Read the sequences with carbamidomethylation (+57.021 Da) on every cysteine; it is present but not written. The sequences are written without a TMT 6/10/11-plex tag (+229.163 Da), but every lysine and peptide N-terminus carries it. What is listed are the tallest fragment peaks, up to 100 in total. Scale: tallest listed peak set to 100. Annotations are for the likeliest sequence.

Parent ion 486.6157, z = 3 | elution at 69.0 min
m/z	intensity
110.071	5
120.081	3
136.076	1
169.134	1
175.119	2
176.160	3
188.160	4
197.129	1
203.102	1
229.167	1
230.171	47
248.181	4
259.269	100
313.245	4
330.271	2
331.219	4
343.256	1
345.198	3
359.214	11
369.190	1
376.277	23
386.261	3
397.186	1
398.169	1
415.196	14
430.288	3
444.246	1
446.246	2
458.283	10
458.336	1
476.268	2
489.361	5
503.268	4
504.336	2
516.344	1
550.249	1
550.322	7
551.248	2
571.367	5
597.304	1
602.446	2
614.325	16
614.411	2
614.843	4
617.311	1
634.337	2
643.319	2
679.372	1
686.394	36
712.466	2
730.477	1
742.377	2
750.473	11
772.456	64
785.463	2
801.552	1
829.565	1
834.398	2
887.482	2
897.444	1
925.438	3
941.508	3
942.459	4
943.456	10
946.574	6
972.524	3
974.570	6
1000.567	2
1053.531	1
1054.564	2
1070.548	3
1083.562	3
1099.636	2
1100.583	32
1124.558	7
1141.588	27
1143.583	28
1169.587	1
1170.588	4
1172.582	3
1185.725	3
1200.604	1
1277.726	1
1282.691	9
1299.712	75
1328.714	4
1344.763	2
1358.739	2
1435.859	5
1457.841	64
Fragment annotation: none
Possible peptides: no reliable match

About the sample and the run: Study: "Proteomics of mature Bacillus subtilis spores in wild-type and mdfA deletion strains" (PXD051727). organism=Bacillus subtilis PY79. The sample: strain: PY79; material: mature spores; extract: high pH reversed-phase peptide fraction; fraction: 4. Protease for the digest: trypsin. The mass spectrometer used for acquisition was Orbitrap Fusion.